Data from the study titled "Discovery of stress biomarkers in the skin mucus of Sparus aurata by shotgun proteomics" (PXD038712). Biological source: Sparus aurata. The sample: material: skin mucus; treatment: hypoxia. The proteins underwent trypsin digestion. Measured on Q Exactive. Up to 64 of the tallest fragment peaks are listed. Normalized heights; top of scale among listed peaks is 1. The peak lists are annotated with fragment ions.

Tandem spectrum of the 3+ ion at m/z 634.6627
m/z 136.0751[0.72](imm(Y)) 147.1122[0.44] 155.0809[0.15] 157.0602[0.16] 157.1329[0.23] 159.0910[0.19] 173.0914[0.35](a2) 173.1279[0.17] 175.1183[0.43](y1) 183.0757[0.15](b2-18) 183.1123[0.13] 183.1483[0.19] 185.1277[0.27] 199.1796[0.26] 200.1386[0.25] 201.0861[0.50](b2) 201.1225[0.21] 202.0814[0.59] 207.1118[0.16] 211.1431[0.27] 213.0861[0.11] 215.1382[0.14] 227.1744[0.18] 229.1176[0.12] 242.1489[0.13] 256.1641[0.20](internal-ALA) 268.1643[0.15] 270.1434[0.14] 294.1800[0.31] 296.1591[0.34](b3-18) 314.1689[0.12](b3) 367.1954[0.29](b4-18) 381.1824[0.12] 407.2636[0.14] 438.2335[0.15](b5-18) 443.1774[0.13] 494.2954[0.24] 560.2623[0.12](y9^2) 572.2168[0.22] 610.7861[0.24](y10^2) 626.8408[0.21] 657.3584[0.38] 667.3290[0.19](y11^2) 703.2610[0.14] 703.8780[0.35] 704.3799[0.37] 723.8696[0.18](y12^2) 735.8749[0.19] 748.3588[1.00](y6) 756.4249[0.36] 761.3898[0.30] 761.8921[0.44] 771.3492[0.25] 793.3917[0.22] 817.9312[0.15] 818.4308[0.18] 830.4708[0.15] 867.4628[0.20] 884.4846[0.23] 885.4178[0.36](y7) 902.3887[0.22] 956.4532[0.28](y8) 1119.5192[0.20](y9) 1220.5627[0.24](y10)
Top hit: EALAALLTYAHPEEFAR
Certainty: 99%
Elemental formula: C87H132N22O26 | Source protein: Protein transport protein Sec31A (SEC31B, A0A671XY19) | Organism: Sparus aurata | Precursor neutral mass: 1900.966 Da | Order not shown by the fragments: E1-A2, P12-A16